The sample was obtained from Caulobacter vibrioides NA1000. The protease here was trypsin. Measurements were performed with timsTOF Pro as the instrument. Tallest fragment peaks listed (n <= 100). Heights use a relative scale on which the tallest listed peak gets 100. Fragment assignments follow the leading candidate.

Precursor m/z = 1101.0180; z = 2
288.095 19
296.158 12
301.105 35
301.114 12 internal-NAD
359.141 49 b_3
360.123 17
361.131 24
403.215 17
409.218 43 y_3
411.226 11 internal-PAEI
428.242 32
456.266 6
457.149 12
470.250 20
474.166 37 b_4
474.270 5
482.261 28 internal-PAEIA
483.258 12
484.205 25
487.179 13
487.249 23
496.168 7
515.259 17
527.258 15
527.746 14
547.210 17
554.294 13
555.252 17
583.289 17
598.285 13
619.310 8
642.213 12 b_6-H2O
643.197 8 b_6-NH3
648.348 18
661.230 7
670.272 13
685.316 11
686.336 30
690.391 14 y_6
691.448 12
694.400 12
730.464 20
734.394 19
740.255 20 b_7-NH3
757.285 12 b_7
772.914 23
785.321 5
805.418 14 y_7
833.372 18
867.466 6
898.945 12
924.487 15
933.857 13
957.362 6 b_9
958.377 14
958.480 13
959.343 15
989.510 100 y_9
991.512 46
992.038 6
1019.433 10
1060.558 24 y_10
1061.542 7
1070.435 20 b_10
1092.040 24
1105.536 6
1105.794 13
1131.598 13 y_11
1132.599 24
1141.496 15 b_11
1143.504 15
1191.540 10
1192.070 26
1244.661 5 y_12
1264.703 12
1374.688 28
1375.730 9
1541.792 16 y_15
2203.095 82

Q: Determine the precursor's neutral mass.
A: Applying (m/z − 1.00728) × 2 yields 2200.021 Da.

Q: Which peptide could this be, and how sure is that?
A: [+42.0106]-MNADADPAEIAAPSDPALYAR (almost certain, 99%)

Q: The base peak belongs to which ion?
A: It is y_9 at m/z 989.510: the last 9 residues (PSDPALYAR), charge 1+.